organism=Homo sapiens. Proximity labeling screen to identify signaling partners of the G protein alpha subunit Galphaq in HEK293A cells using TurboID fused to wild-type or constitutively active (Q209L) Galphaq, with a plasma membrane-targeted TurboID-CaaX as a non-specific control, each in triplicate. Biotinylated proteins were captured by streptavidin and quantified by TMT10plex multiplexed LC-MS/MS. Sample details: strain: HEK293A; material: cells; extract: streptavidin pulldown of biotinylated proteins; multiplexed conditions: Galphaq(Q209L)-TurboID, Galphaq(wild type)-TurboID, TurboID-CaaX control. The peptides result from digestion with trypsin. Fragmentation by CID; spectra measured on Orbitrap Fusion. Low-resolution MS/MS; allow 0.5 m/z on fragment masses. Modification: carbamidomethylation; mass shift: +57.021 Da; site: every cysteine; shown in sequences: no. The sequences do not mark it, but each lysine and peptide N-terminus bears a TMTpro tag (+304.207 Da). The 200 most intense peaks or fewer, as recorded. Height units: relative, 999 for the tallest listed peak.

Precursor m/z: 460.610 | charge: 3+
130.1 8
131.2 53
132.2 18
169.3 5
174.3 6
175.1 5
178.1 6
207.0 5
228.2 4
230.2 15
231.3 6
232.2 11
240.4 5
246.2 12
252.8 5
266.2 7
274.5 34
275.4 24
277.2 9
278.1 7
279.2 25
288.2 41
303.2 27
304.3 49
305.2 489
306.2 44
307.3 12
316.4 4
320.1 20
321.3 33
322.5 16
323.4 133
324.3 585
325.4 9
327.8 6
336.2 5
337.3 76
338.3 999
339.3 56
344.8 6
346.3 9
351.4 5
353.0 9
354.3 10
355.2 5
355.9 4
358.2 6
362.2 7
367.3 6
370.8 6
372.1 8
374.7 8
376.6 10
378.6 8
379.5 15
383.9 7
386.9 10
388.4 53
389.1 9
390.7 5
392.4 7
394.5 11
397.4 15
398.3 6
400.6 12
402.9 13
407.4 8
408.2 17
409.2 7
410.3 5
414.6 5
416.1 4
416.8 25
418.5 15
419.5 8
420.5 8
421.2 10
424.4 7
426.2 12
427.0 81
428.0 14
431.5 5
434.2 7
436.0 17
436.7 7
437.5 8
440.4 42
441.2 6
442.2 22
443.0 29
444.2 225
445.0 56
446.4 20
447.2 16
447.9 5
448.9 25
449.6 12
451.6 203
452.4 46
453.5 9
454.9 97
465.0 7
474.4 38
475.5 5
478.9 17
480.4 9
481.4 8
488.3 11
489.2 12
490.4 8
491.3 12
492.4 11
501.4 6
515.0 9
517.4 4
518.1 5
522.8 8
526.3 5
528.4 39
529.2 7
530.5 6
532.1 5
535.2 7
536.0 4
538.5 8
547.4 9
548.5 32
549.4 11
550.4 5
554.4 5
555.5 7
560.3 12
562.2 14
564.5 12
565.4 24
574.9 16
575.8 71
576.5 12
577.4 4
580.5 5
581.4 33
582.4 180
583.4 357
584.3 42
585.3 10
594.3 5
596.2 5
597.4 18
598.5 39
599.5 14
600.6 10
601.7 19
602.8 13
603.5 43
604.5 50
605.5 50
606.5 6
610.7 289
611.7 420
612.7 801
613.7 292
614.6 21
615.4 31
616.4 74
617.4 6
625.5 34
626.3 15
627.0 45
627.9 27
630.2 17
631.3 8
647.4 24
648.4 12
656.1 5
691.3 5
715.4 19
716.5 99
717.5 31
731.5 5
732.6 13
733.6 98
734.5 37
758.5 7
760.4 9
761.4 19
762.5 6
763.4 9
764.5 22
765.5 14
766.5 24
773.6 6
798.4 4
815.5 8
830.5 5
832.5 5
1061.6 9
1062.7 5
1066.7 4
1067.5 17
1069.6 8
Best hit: RADQGPK
Certainty: 0.60
Not ruled out: other [0.40]
Precursor neutral mass: 1378.808 Da
Ion assignments: 324.3 b3++ | 451.6 y1+ or y6-H2O++ | 716.5 y4-NH3+ | 733.6 y4+ | 454.9 parent-H2O+++ | 388.4 b4++ | 734.5 y4+ isotope | 548.5 y2+ | 717.5 y4-NH3+ isotope | 647.4 b3+ | 648.4 b3+ isotope | 549.4 y2+ isotope